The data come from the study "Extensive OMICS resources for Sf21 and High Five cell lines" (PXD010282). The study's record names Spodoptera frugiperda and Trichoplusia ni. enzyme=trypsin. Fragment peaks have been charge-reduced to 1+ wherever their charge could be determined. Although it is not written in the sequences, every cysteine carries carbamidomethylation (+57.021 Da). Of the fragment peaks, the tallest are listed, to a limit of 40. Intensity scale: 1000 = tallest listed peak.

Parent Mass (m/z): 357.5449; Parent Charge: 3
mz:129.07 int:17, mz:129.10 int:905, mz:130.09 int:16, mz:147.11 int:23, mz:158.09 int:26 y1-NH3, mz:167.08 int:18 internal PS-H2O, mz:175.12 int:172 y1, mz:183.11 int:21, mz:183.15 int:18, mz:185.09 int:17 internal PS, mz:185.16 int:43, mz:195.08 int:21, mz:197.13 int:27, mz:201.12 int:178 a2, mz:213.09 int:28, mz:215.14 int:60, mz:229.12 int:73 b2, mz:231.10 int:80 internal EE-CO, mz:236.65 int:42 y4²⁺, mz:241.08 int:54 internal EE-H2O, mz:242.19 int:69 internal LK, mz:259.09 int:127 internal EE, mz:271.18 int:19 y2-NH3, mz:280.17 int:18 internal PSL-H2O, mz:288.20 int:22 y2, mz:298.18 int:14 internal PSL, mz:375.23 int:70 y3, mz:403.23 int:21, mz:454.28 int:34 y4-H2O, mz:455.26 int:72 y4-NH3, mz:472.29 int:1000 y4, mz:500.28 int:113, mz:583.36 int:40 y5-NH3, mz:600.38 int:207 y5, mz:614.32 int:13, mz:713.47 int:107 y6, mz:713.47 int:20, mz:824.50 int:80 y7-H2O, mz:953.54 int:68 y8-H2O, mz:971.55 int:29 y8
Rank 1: VEELKPSLR
Probability: 0.99
Calculated mass: 1069.6132 Da | Explained intensity: 66% | Observed mass: 1069.613 Da | Residues whose order the peaks leave open: none